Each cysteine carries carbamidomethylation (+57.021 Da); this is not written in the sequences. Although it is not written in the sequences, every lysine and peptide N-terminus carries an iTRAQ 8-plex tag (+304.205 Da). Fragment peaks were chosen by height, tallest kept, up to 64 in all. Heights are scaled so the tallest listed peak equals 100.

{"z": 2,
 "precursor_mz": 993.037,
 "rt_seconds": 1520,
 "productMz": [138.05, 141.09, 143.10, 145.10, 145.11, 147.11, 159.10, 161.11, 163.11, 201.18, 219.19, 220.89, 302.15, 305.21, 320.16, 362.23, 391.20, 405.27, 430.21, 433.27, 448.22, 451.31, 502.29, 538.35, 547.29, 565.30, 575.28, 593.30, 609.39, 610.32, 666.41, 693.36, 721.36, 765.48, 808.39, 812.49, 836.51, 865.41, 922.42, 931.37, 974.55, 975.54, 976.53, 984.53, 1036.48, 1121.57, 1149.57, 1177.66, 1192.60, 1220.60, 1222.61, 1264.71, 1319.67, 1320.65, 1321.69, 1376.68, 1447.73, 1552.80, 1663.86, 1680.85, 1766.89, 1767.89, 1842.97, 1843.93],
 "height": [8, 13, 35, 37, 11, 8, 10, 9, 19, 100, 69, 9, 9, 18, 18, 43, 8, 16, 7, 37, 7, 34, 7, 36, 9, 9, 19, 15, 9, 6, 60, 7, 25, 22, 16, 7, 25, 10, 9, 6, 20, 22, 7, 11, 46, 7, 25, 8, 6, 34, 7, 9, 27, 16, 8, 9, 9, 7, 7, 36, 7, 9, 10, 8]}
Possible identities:
1. GACQSGGNLAVGASK - 99%
Modified residues: only the fixed ones | Molecular formula: C68[13C]14H141N25[15N]2O27S | Calculated mass: 1984.0621 Da | Bond coverage: 14 of 14 | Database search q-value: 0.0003 | Measured neutral mass: 1984.059 Da
Marked peaks:
ion	m/z
cleaved tag	305.21
b1	362.23
a2	405.27
b2	433.27
y1	451.31
y2	538.35
a3	565.30
b3-H2O	575.28
b3	593.30
y3	609.39
y4	666.41
a4	693.36
b4	721.36
y5	765.48
b5	808.39
y6	836.51
b6	865.41
b7	922.42
parent-NH3++	984.53
b8	1036.48
a9	1121.57
b9	1149.57
a10	1192.60
b10	1220.60
y11	1264.71
b11	1319.67
b12	1376.68
b13	1447.73
y13	1552.80

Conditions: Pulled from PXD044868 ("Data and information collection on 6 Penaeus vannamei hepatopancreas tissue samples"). Material from Penaeus vannamei was analysed. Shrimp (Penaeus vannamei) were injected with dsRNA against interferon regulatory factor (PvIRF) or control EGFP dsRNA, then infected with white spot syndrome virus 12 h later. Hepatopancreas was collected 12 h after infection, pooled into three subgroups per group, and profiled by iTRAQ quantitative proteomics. The sample: material: hepatopancreas; treatment: white spot syndrome virus infection; time: 12 h post infection. The peptides result from digestion with trypsin. MS instrument: Q Exactive HF.